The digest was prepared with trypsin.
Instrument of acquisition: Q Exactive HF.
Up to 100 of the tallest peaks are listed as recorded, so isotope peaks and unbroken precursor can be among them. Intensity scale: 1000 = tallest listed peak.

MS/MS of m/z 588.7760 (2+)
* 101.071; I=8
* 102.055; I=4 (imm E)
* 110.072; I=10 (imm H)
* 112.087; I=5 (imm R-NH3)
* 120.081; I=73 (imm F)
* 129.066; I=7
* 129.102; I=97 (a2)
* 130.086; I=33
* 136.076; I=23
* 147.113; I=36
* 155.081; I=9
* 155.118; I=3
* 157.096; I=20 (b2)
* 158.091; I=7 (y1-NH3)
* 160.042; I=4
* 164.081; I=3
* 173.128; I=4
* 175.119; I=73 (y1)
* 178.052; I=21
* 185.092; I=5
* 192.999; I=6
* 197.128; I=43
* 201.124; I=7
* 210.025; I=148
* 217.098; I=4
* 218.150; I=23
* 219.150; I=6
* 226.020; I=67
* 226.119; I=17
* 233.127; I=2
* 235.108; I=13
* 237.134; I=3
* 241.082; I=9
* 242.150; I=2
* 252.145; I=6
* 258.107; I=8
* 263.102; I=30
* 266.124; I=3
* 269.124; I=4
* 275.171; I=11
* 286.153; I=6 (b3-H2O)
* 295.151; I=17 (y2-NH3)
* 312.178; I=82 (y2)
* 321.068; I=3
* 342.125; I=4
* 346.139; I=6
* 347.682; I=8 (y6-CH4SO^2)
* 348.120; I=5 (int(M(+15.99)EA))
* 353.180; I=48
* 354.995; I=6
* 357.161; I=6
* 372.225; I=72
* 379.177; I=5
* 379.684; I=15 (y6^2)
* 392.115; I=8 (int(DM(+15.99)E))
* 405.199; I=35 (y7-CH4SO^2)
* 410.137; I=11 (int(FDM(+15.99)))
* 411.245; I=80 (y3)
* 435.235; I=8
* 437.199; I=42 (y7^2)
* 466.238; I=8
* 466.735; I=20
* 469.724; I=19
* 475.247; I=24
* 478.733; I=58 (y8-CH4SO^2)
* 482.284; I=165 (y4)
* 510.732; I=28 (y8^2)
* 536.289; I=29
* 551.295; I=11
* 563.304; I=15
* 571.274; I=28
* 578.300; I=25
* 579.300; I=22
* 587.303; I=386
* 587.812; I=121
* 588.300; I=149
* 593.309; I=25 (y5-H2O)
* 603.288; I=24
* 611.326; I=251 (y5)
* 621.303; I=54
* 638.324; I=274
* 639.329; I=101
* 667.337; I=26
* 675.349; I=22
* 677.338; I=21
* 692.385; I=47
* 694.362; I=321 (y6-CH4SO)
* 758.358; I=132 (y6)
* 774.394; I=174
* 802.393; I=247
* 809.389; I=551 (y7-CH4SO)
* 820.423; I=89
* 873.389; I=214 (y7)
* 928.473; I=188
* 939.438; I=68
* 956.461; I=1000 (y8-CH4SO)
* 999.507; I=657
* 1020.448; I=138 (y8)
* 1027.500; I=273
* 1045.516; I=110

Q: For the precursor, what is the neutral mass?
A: From (m/z − 1.00728) × 2 we get 1175.537 Da.

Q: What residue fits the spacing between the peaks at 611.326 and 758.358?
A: Observed difference: 147.032. Matching residue: methionine (M) with oxidation. Residue mass: 147.035.

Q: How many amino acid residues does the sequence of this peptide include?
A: Its length is 10 residues.

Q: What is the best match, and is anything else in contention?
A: GVFDM(+15.99)EAVHR, probability 99%

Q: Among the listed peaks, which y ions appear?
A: y1, y2, y3, y4, y5, y6, y7 and y8.

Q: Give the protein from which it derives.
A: Glycoside hydrolase (CHLRE_03g171050v5, A0A2K3DX29), residues 105 to 114.

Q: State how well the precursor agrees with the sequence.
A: The computed m/z is 588.7769; the error is therefore -1.6 ppm.